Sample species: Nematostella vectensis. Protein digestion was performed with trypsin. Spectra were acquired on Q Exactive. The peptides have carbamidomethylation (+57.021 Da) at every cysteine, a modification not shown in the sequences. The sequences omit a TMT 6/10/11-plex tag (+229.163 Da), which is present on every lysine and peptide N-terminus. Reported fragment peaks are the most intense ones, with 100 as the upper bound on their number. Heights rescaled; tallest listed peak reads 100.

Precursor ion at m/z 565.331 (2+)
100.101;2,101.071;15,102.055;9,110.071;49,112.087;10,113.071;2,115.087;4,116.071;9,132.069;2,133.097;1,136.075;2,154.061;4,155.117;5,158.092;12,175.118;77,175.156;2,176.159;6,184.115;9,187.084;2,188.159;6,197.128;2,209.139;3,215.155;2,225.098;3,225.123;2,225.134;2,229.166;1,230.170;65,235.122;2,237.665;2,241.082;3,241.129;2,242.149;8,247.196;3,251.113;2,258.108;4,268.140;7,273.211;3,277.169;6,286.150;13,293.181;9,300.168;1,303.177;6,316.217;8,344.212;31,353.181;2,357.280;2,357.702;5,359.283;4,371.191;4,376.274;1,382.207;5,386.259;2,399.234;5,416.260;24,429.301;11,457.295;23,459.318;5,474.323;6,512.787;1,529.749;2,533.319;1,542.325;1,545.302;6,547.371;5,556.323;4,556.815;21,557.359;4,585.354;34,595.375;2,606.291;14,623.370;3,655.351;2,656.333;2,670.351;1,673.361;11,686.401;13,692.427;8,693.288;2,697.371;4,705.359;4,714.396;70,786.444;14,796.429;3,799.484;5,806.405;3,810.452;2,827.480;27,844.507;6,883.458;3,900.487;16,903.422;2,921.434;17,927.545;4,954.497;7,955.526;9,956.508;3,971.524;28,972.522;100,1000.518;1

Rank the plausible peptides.
NIQELQR
Confidence: 0.99
Close rivals: none

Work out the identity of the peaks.
101.071 imm. Q; 102.055 imm. E; 112.087 imm. R-NH3; 158.092 y1-NH3; 175.118 y1; 230.170 tag ion; 242.149 internal IQ; 258.108 internal QE; 286.150 y2-NH3; 303.177 y2; 316.217 a1; 344.212 b1; 353.181 internal IQE-H2O; 371.191 internal IQE; 399.234 y3-NH3; 416.260 y3; 429.301 a2; 457.295 b2; 545.302 y4; 556.323 prec-H2O²⁺; 556.815 prec-NH3²⁺; 557.359 a3; 585.354 b3; 655.351 y5-H2O; 656.333 y5-NH3; 673.361 y5; 686.401 a4; 697.371 b4-NH3; 714.396 b4; 786.444 y6; 799.484 a5; 810.452 b5-NH3; 827.480 b5

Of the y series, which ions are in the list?
y1, y2, y3, y4, y5 and y6.

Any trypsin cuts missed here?
The peptide contains none.